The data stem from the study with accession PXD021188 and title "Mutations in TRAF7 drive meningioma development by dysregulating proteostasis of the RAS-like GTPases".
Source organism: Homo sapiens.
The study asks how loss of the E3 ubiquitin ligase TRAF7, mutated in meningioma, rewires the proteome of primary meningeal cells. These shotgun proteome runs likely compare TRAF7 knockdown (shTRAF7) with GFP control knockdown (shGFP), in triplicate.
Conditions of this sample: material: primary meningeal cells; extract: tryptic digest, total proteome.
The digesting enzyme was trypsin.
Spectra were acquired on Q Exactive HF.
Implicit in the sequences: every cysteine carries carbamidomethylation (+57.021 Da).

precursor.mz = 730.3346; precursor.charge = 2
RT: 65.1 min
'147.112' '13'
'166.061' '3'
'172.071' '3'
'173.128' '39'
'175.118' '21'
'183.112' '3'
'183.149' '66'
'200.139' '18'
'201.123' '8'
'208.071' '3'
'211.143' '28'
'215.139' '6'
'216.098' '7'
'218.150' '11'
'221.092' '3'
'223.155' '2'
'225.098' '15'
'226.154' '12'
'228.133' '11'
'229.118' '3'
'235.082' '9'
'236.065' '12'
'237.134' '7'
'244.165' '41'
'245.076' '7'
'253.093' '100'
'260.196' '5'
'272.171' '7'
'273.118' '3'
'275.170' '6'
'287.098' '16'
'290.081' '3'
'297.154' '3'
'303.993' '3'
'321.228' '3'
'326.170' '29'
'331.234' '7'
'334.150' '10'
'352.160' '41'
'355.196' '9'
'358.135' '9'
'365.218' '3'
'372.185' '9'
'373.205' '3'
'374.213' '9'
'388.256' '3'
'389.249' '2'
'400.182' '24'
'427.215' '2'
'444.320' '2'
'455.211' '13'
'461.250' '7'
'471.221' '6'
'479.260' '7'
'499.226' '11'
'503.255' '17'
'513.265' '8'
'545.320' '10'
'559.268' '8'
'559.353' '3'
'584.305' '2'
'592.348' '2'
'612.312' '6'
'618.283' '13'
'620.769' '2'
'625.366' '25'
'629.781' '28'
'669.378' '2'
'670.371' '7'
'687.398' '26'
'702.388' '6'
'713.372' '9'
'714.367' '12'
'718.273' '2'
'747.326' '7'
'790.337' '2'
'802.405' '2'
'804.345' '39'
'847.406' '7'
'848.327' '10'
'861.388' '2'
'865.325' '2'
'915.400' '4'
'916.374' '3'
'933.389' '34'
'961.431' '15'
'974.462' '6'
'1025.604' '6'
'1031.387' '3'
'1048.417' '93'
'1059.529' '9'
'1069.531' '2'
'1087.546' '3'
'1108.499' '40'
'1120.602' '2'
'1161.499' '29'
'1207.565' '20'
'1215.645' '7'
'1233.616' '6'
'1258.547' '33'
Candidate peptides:
1. DHVFLCEGEEPK [0.90]
Monoisotopic mass: 1458.6449 Da; Share of listed intensity explained: 27%; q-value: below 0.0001; Organism: Homo sapiens
Peak annotations: y1 = 147.112, y2 = 244.165, y3 = 373.205, y5 = 559.268, y8 = 961.431, y9 = 1108.499, y10 = 1207.565, b2 = 253.093, b3 = 352.160, b4 = 499.226, b5 = 612.312, y2-H2O = 226.154, y3-H2O = 355.196, b2-H2O = 235.082, b3-H2O = 334.150, a2 = 225.098